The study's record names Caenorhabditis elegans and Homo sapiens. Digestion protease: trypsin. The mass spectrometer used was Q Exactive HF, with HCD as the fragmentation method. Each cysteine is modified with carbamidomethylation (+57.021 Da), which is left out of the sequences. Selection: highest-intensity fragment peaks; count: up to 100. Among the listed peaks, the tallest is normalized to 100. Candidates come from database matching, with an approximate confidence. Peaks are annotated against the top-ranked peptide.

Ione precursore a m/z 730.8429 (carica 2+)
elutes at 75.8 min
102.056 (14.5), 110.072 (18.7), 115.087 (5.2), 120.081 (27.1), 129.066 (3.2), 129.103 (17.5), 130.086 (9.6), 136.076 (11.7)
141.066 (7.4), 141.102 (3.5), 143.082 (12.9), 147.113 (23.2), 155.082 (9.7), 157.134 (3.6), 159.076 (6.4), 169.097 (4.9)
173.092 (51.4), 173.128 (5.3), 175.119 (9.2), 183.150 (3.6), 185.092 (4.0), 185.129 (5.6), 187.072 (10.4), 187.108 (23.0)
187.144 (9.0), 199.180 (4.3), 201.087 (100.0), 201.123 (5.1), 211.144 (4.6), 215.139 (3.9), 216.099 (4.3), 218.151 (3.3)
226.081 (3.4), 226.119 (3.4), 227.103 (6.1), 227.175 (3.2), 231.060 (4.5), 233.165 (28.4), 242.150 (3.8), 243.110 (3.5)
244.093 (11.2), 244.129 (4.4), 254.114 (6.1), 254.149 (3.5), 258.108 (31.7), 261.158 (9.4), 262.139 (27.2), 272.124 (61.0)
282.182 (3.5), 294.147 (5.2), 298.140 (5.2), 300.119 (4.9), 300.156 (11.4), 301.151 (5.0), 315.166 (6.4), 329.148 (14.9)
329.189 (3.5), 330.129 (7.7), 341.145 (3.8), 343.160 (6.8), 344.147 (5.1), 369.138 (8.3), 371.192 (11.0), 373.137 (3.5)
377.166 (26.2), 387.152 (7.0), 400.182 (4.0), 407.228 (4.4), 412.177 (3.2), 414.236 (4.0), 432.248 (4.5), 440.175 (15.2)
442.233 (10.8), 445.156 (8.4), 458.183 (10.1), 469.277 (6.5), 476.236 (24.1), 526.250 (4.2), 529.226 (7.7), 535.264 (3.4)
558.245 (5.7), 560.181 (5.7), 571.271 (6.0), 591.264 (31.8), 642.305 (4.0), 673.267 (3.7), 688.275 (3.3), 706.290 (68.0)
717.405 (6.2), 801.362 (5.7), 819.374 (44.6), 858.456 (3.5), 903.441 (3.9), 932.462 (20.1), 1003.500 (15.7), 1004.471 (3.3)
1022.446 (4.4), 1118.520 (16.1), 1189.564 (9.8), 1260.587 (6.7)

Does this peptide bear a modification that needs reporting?
Yep: deamidation on N9.

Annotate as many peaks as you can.
147.113 -> y1; 262.139 -> y2; 377.166 -> y3; 476.236 -> y4; 591.264 -> y5; 706.290 -> y6; 819.374 -> y7; 932.462 -> y8; 1003.500 -> y9; 1118.520 -> y10; 1189.564 -> y11; 1260.587 -> y12; 201.087 -> b2; 272.124 -> b3; 343.160 -> b4; 458.183 -> b5; 529.226 -> b6; 642.305 -> b7; 129.103 -> y1-H2O; 130.086 -> y1-NH3; 688.275 -> y6-H2O; 801.362 -> y7-H2O; 254.114 -> b3-H2O; 440.175 -> b5-H2O; 173.092 -> a2; 244.129 -> a3; 315.166 -> a4; 115.087 -> internal-AA-CO; 143.082 -> internal-AA; 157.134 -> internal-AL-CO; 159.076 -> internal-AD-CO; 185.129 -> internal-AL; 187.072 -> internal-AD; 199.180 -> internal-LI-CO; 227.175 -> internal-LI; 231.060 -> internal-N(+0.98)D; 258.108 -> internal-AAD; 300.156 -> internal-DAL; 329.148 -> internal-AADA; 330.129 -> internal-N(+0.98)DV; 344.147 -> internal-IN(+0.98)D; 371.192 -> internal-ADAL; 387.152 -> internal-EAAD; 445.156 -> internal-N(+0.98)DVD; 102.056 -> imm. E

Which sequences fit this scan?
AEAADALIN(+0.98)DVDDK (confidence 0.99)

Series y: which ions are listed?
y1, y2, y3, y4, y5, y6, y7, y8, y9, y10, y11 and y12.